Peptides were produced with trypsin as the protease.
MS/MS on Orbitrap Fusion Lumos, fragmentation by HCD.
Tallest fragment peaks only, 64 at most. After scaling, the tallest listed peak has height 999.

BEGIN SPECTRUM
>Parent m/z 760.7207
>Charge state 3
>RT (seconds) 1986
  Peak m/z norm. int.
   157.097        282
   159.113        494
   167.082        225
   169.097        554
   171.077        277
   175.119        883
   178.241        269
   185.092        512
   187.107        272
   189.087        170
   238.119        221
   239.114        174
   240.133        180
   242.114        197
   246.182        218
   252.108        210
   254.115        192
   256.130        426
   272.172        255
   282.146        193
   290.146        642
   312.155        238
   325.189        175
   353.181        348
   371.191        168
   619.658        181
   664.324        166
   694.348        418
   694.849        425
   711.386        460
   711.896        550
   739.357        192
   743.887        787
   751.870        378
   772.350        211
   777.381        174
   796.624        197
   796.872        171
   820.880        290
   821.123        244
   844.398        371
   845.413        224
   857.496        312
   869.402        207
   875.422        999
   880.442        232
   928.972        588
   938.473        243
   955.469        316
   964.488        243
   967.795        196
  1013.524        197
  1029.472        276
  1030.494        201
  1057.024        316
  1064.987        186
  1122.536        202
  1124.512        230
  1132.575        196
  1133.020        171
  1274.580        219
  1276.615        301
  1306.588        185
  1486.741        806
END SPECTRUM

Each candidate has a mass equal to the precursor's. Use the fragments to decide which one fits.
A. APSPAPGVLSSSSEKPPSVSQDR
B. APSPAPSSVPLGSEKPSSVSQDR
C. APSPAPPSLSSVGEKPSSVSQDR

Option B: APSPAPSSVPLGSEKPSSVSQDR.

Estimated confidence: firm
Ions assigned:
mz,ion
175.119,y1+
290.146,y2+
875.422,y8+
1276.615,y12+
1486.741,y14+
743.887,y14++
880.442,y17++
928.972,y18++
964.488,y19++
169.097,b2+
256.130,b3+
353.181,b4+
238.119,b3-H2O+
694.849,b15-NH3++
325.189,a4+
282.146,int PSP
371.191,int PSSV